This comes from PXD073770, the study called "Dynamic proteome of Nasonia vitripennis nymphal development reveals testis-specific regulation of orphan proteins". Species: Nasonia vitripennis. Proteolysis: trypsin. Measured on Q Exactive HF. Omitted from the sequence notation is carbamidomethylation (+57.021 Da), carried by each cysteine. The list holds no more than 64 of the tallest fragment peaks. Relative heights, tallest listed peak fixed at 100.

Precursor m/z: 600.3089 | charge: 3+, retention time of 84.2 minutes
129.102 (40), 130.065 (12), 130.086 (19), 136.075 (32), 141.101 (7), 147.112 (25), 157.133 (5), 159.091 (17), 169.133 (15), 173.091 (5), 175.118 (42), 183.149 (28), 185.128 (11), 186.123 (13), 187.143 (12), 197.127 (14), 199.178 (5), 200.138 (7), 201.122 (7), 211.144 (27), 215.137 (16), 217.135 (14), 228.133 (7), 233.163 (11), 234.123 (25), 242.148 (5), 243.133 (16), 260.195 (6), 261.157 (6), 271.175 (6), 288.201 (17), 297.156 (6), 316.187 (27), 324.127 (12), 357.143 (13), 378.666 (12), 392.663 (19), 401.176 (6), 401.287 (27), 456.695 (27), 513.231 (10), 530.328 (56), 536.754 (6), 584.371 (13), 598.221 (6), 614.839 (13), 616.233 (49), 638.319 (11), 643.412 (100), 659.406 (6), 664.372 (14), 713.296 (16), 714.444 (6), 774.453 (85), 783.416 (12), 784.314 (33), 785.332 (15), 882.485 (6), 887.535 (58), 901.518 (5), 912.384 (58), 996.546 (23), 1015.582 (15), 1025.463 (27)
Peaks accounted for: {"imm Y": 136.075, "y_1": 175.118, "internal LE-CO": 215.137, "internal QL": 242.148, "internal LE": 243.133, "y_2-NH3": 271.175, "y_2": 288.201, "internal PAQ": 297.156, "internal HAD": 324.127, "b_6²⁺": 357.143, "b_7²⁺": 392.663, "y_3": 401.287, "b_8²⁺": 456.695, "b_9²⁺": 513.231, "y_4": 530.328, "b_5-H2O": 598.221, "b_5": 616.233, "y_5": 643.412, "b_6": 713.296, "y_6": 774.453, "b_7": 784.314, "y_7": 887.535, "b_8": 912.384, "y_8": 1015.582, "b_9": 1025.463}
Sequence: YEHADPAQLMLEILR - 99%
Mods: none | Molecular formula: C80H127N21O24S | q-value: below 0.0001 | Protein: Uncharacterized protein (A0A7M7GGH7) | Residues whose order the peaks leave open: Y1-D5